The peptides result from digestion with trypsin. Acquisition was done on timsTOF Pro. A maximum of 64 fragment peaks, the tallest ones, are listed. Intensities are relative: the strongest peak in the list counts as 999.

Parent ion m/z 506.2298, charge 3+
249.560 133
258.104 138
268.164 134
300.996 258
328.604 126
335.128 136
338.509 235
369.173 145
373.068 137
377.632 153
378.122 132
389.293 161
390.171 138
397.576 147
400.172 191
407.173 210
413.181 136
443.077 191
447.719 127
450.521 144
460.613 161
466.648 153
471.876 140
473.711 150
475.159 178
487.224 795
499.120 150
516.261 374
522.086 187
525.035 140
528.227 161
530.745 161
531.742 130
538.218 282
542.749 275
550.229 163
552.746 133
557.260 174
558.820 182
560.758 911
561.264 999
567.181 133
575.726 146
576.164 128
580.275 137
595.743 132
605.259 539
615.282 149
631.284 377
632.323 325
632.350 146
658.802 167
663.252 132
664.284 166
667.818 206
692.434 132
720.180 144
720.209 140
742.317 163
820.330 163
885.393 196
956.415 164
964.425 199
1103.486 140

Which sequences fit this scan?
[Gln->pyro-Glu]-QADVFADRDHFGR (very strong)

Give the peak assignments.
561.264 (y9++ 13C) | 560.758 (y9++) | 487.224 (y8++) | 631.284 (y5) | 516.261 (y4) | 667.818 (y11++) | 885.393 (y7-NH3) | 658.802 (y11-H2O++) | 956.415 (y8-NH3) | 615.282 (b6) | 1103.486 (y9-NH3)